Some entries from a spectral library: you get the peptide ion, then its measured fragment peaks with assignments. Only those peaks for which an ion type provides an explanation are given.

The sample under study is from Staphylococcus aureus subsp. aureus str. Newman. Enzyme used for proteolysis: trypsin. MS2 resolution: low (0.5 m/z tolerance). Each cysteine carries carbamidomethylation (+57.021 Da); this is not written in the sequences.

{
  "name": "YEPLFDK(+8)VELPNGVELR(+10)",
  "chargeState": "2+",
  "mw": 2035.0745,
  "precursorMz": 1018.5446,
  "mz_values": [636.7,650.5,767.7,776.5,794.5,795.6,863.7,872.8,907.6,908.6,982.7,983.9,1000.7,1001.7,1036.7,1037.7,1129.6,1130.7,1135.7,1136.8,1242.7,1243.8,1271.9,1272.9,1386.9,1388.1,1533.9],
  "intensity_values": [3,3,4,3,44,9,5,100,23,6,5,2,20,11,30,12,10,4,18,10,12,6,15,6,16,7,4],
  "ion": ["y11++","b5+","y13++","y7-H2O+","y7+","y7+ isotope","y15-H2O++","y15++","y8+","y8+ isotope","b8-H2O+","b8-H2O+ isotope","b8+","b8+ isotope","y9+","y9+ isotope","b9+","b9+ isotope","y10+","y10+ isotope","b10+","b10+ isotope","y11+","y11+ isotope","y12+","y12+ isotope","y13+"]
}
ID confidence: 0.99

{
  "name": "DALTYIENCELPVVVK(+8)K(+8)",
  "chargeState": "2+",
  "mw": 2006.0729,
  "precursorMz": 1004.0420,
  "mz_values": [685.6,798.6,804.3,854.8,927.8,995.2,1087.8,1192.7,1201.9,1202.8,1330.8,1332.0,1443.9],
  "intensity_values": [67,28,24,49,33,17,31,18,56,24,100,39,40],
  "ion": ["y6+","y7+","y13++","y14++","y8+","prec-H2O++","y9+","b10-NH3+","y10+","y10+ isotope","y11+","y11+ isotope","y12+"]
}
ID confidence: 0.99